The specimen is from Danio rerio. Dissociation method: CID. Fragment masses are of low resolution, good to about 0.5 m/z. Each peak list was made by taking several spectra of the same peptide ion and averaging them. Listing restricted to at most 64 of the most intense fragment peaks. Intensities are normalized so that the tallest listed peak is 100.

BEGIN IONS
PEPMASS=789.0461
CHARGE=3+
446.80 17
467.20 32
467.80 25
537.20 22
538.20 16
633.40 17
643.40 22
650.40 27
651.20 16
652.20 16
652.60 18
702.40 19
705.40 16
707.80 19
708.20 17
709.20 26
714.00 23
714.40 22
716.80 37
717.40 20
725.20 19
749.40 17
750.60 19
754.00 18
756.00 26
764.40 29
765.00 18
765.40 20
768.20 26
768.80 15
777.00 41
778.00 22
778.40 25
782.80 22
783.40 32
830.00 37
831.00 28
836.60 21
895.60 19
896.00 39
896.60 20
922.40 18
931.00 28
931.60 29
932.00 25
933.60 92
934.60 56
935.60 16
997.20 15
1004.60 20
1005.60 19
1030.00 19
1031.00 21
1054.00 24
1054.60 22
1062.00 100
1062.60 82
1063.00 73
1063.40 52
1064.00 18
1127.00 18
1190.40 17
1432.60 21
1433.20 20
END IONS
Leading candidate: IEDM[Oxidation]AMMTHLNEPSVLYNLK (fairly confident, 95%)
Monoisotopic mass: 2364.1164 Da
Explained intensity: 44%
Bonds covered: 14 of 19
Order taken from the database: H9-N11, Y17-K20
Matched peaks:
537.20: y4
650.40: y5
749.40: y6
836.60: y7
933.60: y8
467.20: y8(2+)
1062.60: y9
714.00: y12(2+)
764.40: y13(2+)
830.00: y14(2+)
895.60: y15(2+)
931.00: y16(2+)
1004.60: y17(2+)
1062.00: y18(2+)
1127.00: y19(2+)
652.60: b11(2+)
1432.60: b12
716.80: b12(2+)
633.40: y5-NH3
643.40: b11-H2O(2+)
783.40: precursor-H2O(3+)
934.60: y8 M+1